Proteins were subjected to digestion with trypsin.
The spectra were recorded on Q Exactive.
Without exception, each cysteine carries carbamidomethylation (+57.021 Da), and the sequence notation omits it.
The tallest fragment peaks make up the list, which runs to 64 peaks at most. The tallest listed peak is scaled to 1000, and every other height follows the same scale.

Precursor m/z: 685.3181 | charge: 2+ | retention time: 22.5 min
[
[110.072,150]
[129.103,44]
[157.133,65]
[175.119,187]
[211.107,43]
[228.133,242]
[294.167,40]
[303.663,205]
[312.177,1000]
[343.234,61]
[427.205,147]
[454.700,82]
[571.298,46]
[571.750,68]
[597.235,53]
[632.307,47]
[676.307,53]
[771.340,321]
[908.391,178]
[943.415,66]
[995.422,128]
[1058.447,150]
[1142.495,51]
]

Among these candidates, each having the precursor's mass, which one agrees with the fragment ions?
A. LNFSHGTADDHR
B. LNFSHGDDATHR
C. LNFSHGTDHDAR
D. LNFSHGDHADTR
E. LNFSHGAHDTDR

Candidate A. Matching the b and y ions to the spectrum gives 12 for A, 10 for B, 8 for C, 8 for D and 8 for E.

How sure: very high
Fragment ions: 110.072 imm. H, 175.119 y1, 211.107 b2-NH3, 228.133 b2, 294.167 y2-H2O, 312.177 y2, 427.205 y3, 454.700 y8^2, 571.750 y10^2, 676.307 parent-H2O^2, 771.340 y7, 908.391 y8, 943.415 b9, 995.422 y9, 1058.447 b10, 1142.495 y10